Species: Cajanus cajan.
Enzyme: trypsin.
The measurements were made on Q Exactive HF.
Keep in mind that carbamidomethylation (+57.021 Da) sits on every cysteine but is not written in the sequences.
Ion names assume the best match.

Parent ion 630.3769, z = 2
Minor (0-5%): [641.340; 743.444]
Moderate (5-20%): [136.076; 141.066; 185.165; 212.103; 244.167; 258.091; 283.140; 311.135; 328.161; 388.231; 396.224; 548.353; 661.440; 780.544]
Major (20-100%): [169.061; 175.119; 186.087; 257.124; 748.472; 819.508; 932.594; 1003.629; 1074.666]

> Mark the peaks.
y1+ (175.12), y4+ (548.35), y5+ (661.44), y6+ (748.47), y7+ (819.51), y8+ (932.59), y9+ (1003.63), y10+ (1074.67), b2+ (186.09), b3+ (257.12), b4+ (328.16), b2-NH3+ (169.06), b4-NH3+ (311.14)

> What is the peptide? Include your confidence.
GQAAIASILFLR
Estimated probability: 99%

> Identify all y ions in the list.
y1, y4, y5, y6, y7, y8, y9 and y10.

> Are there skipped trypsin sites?
It has none.